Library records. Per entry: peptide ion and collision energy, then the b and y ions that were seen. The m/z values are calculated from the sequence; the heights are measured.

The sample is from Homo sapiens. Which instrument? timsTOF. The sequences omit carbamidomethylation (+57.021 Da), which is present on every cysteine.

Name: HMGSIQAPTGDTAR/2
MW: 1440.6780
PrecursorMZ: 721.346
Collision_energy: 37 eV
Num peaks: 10
269.107 100 b2+
413.160 63 b4+
620.300 71 y6+
654.303 56 b6+
717.353 40 y7+
725.340 50 b7+
788.390 36 y8+
916.448 47 y9+
1029.532 26 y10+
1173.586 84 y12+

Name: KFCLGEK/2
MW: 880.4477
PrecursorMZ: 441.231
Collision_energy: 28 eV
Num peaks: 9
276.155 45 y2+
333.177 35 y3+
436.201 24 b3+
446.261 45 y4+
549.285 12 b4+
606.292 65 y5+
606.307 26 b5+
735.349 37 b6+
753.360 100 y6+

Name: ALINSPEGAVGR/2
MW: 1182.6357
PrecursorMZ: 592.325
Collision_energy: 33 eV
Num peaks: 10
331.209 51 y3+
402.246 19 y4+
459.267 30 y5+
499.287 34 b5+
588.310 17 y6+
685.363 64 y7+
725.383 21 b7+
772.395 100 y8+
886.438 61 y9+
999.522 21 y10+

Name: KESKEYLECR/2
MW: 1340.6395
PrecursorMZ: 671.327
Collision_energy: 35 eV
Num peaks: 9
345.177 45 b3+
464.192 84 y3+
473.272 52 b4+
602.314 100 b5+
740.340 61 y5+
869.382 47 y6+
878.462 36 b7+
997.477 84 y7+
1084.509 30 y8+

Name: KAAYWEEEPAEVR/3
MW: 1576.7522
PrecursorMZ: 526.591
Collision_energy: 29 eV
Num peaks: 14
274.187 85 y2+
286.164 61 y5++
403.230 71 y3+
434.240 35 b4+
474.267 71 y4+
571.320 100 y5+
620.319 73 b5+
654.299 75 y10++
700.362 25 y6+
749.362 62 b6+
829.405 61 y7+
878.404 65 b7+
958.448 54 y8+
1007.447 62 b8+

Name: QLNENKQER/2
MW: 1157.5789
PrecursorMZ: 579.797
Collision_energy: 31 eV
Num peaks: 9
242.150 40 b2+
432.220 34 y3+
560.315 5 y4+
599.278 32 b5+
674.358 30 y5+
803.401 11 y6+
917.444 100 y7+
984.474 17 b8+
1030.528 11 y8+

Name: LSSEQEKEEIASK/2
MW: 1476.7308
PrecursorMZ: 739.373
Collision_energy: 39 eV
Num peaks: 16
305.182 99 y3+
418.266 13 y4+
545.257 100 b5+
547.309 53 y5+
674.299 62 b6+
676.351 26 y6+
802.394 21 b7+
804.446 74 y7+
931.437 63 b8+
933.489 24 y8+
1060.479 81 b9+
1061.547 10 y9+
1173.563 68 b10+
1190.590 25 y10+
1244.600 64 b11+
1331.633 36 b12+

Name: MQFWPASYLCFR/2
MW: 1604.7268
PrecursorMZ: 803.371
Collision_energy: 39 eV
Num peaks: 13
260.106 7 b2+
407.175 100 b3+
482.218 64 y3+
593.254 31 b4+
595.302 21 y4+
690.307 52 b5+
758.365 47 y5+
845.397 48 y6+
916.435 68 y7+
1013.487 68 y8+
1124.523 27 b9+
1199.567 37 y9+
1346.635 34 y10+